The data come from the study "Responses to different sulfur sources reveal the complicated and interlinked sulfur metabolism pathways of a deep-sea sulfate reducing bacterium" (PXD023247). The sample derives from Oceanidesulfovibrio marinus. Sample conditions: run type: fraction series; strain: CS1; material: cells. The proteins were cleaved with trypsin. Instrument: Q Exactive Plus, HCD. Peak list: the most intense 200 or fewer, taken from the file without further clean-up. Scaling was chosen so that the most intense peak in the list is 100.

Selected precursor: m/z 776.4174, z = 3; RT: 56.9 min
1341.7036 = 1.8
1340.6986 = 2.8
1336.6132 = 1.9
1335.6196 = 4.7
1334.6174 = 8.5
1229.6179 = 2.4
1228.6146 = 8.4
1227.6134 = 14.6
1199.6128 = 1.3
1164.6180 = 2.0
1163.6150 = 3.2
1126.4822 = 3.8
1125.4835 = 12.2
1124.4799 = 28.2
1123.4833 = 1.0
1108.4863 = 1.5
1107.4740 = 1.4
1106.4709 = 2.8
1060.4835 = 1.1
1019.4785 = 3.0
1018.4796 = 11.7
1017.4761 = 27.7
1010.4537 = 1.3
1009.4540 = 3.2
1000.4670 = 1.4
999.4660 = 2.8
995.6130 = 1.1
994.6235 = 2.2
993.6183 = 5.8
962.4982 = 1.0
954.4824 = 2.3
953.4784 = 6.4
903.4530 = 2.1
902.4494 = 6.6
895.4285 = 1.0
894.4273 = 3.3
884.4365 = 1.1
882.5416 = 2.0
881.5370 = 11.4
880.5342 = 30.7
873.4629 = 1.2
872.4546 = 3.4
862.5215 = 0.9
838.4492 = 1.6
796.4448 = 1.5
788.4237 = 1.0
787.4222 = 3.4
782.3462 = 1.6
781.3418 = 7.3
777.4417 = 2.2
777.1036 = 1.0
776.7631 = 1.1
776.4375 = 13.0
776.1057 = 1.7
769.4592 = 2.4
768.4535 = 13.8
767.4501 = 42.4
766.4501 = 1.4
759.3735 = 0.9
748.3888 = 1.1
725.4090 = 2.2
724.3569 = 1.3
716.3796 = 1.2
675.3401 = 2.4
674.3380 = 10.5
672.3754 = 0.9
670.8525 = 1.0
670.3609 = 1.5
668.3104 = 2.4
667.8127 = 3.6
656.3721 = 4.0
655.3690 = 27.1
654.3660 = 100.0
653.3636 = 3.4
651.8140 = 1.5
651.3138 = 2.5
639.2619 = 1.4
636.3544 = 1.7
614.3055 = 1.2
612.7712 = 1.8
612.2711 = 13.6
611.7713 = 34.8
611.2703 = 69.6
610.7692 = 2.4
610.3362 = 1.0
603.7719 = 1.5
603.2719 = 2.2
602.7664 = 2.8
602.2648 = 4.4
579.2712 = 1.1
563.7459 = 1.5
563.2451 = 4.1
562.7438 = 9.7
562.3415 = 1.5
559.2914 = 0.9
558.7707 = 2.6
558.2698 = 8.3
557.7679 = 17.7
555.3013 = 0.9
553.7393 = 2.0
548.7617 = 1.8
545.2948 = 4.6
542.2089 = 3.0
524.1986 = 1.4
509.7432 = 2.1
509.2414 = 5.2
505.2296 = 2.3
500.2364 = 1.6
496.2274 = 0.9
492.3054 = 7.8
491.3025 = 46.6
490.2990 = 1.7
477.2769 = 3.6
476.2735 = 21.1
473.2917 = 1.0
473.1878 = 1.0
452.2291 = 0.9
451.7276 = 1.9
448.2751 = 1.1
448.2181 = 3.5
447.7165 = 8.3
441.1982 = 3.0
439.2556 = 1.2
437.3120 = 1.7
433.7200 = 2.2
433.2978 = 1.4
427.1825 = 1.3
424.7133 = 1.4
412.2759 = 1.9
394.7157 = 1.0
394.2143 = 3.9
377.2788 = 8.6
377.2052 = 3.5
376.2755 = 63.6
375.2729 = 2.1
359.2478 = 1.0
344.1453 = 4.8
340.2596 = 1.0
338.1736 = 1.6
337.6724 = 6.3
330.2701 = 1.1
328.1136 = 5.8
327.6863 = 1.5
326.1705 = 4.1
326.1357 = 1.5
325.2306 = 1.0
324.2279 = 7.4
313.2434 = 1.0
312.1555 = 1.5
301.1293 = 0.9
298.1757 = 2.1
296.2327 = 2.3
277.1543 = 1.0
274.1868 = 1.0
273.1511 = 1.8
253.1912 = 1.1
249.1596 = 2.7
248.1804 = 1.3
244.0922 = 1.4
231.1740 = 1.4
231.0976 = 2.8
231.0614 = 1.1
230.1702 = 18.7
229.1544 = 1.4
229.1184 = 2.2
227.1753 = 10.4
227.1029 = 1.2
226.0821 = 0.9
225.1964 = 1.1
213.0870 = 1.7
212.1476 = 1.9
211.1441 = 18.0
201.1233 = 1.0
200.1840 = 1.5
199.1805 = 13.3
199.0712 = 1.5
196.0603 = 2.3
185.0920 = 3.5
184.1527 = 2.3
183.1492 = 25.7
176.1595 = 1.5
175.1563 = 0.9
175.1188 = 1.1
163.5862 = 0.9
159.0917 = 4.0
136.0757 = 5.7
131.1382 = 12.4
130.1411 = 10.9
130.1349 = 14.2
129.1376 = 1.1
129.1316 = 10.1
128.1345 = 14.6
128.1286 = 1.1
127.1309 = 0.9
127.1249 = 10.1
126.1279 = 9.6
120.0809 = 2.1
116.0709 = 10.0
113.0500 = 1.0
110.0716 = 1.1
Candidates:
* (+229.16)-M(+31.99)VC(+57.02)ELDDPLILIYDK(+229.16) [90%]
PTMs: a TMT 6/10/11-plex tag on the N-terminus, dioxidation on M1, carbamidomethylation on C3 and a TMT 6/10/11-plex tag on K15
Calculated monoisotopic mass: 2326.2206 Da
Share of listed intensity explained: 58%
Order taken from the database: M1-E4, P8-L9
Annotated peaks:
* 376.28 = y1
* 491.30 = y2
* 654.37 = y3
* 327.69 = y3^2
* 767.45 = y4
* 880.53 = y5
* 993.62 = y6
* 781.34 = b4
* 894.43 = b5
* 1009.45 = b6
* 1124.48 = b7
* 1334.62 = b9
* 359.25 = y1-17
* 473.29 = y2-18
* 636.35 = y3-18
* 862.52 = y5-18
* 1106.47 = b7-18
* 183.15 = PL-28 internal
* 185.09 = DP-28 internal
* 199.18 = LI-28 internal
* 201.12 = LD-28 internal
* 211.14 = PL internal
* 213.09 = DP internal
* 227.18 = LI internal
* 229.12 = LD internal
* 231.06 = DD internal
* 249.16 = IY-28 internal
* 277.15 = IY internal
* 324.23 = PLI internal
* 326.17 = DPL internal
* 328.11 = DDP internal
* 340.26 = LIL internal
* 344.15 = LDD internal
* 437.31 = PLIL internal
* 439.26 = DPLI internal
* 441.20 = LDDP internal
* 473.19 = ELDD internal
* 136.08 = imm Y
* 230.17 = whole tag
* 126.13 = reporter
* 127.12 = reporter
* 127.13 = reporter
* 128.13 = reporter
* 128.13 = reporter
* 129.13 = reporter
* 129.14 = reporter
* 130.13 = reporter
* 130.14 = reporter
* 131.14 = reporter
* 184.15 = PL-28 internal 13C
* 200.18 = LI-28 internal 13C
* 212.15 = PL internal 13C
* 231.17 = whole tag 13C
* 325.23 = PLI internal 13C
* 377.28 = y1 13C
* 492.31 = y2 13C
* 655.37 = y3 13C
* 656.37 = y3 13C2
* 768.45 = y4 13C
* 769.46 = y4 13C2
* 782.35 = b4 13C
* 881.54 = y5 13C
* 882.54 = y5 13C2
* 895.43 = b5 13C
* 994.62 = y6 13C
* 1010.45 = b6 13C
* 1107.47 = b7-18 13C
* 1108.49 = b7-18 13C2
* 1125.48 = b7 13C
* 1126.48 = b7 13C2
* 1335.62 = b9 13C
* 1336.61 = b9 13C2